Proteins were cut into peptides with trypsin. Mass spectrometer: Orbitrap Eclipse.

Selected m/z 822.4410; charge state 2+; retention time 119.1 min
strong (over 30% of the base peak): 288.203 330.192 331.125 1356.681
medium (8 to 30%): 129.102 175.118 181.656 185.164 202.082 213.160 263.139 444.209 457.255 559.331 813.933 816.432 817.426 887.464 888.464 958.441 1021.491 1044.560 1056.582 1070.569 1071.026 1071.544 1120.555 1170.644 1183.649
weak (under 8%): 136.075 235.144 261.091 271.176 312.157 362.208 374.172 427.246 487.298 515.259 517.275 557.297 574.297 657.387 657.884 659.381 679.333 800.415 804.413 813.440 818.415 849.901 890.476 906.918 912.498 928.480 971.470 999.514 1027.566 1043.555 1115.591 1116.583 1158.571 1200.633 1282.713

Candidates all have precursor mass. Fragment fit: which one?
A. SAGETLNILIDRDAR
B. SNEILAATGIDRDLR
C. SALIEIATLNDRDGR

SNEILAATGIDRDLR, labeled B. Compare the matched b and y ions: 2 for A, 10 for B and 1 for C.

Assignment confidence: 0.99
Annotation: 175.118 = y1+; 202.082 = b2+; 271.176 = y2-NH3+; 288.203 = y2+; 331.125 = b3+; 444.209 = b4+; 557.297 = b5+; 559.331 = y4+; 657.387 = y12++; 657.884 = y12++ isotope; 800.415 = b8+; 813.440 = precursor-H2O++; 813.933 = precursor-NH3++; 928.480 = y8-NH3+; 999.514 = y9-NH3+; 1070.569 = y10-NH3+; 1183.649 = y11-NH3+; 1356.681 = b13+